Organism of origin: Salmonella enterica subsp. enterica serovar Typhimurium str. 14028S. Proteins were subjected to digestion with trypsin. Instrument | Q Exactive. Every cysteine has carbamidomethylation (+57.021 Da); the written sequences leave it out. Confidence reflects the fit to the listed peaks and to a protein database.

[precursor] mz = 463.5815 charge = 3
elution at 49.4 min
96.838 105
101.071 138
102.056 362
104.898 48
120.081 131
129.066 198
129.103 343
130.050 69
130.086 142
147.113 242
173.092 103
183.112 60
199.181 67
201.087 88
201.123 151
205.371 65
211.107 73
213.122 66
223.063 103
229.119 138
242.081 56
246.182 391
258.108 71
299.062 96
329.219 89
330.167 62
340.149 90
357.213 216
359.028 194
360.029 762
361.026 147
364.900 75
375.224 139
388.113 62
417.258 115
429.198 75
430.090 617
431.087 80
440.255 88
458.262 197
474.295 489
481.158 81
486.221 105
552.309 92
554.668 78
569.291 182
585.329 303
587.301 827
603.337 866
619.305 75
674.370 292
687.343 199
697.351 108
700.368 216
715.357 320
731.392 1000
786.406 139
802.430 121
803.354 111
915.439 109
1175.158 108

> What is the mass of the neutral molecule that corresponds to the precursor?
1387.723 Da. Working: subtract the proton mass 1.00728 from the m/z, then multiply by 3.

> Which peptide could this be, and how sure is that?
* KSLEEAGAEVEVK, probability 99%

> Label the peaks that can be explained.
AG-CO internal 101.071 | Imm-E 102.056 | AG internal 129.066 | y1-H2O 129.103 | y1-NH3 130.086 | y1 147.113 | EA-CO internal 173.092 | SL-H2O internal 183.112 | EA internal 201.087 | SL internal 201.123 | EV-H2O internal 211.107 | EV internal 229.119 | y2 246.182 | EAG internal 258.108 | b3 329.219 | SLE internal 330.167 | y3-H2O 357.213 | y3 375.224 | AEVE internal 429.198 | b4-H2O 440.255 | b4 458.262 | y4 474.295 | b5-H2O 569.291 | y5-H2O 585.329 | b5 587.301 | y5 603.337 | y6 674.370 | b7-H2O 697.351 | b7 715.357 | y7 731.392 | b8 786.406 | y8 802.430 | b9 915.439

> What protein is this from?
Large ribosomal subunit protein bL12 (rplL, P0A299, Salmonella typhimurium), residues 109 to 121; the same sequence is also encoded elsewhere (other genes: 1).

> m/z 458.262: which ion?
At m/z 458.262: b4, corresponding to the first 4 residues (KSLE), charge 1+.

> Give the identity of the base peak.
What appears at m/z 731.392 is y7, namely the last 7 residues (GAEVEVK), charge 1+.